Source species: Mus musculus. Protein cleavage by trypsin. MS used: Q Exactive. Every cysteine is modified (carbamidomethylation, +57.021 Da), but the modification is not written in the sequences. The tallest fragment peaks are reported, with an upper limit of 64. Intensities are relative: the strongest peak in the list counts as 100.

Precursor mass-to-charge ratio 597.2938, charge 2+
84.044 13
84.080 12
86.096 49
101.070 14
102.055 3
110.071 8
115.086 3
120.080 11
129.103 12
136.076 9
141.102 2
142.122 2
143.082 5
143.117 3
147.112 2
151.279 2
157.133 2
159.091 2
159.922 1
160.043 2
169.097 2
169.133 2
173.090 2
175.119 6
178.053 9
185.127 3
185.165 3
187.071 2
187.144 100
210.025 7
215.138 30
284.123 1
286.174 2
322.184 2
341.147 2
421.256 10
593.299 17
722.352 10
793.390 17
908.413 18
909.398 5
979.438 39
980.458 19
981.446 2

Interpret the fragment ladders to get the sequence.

With a charge of 2+, the precursor at m/z 597.2938 amounts to 1192.573 Da as a neutral molecule.

y series, read from the C-terminus, starting from water plus a proton (19.018):
y1 175.119: +156.101 = R
y2 322.184: +147.065 = F
y3 421.256: +99.072 = V
y5 593.299: +172.043 = tentatively D + G, order unknown
y6 722.352: +129.053 = E
y7 793.390: +71.038 = A
y8 908.413: +115.023 = D
y9 979.438: +71.025 = A
Remaining mass between the last y ion and MH+: 214.14 = tentatively L/I + T, order unknown

Stepping through the b ions from the N-terminus, beginning from a proton (1.007):
b2 215.138: +214.131 = tentatively L/I + T, order unknown
b3 286.174: +71.036 = A

These steps get as far as [214.131]ADAE[172.043]VFR, leaving the gaps open.

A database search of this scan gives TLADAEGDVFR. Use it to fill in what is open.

214.131 Da is TL, whose residues add up to 214.132.
172.043 Da is GD, whose residues add up to 172.048.
Whole peptide: calculated 1192.572 Da, measured 1192.573.

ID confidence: 99%
Ion assignments:
ion	m/z
E-H2O immonium	84.044
L/I immonium	86.096
E immonium	102.055
F immonium	120.080
int LA-CO	157.133
y1	175.119
int LA	185.127
int AD	187.071
a2	187.144
b2	215.138
b3	286.174
y2	322.184
y3	421.256
y5	593.299
y6	722.352
y7	793.390
y8	908.413
y9	979.438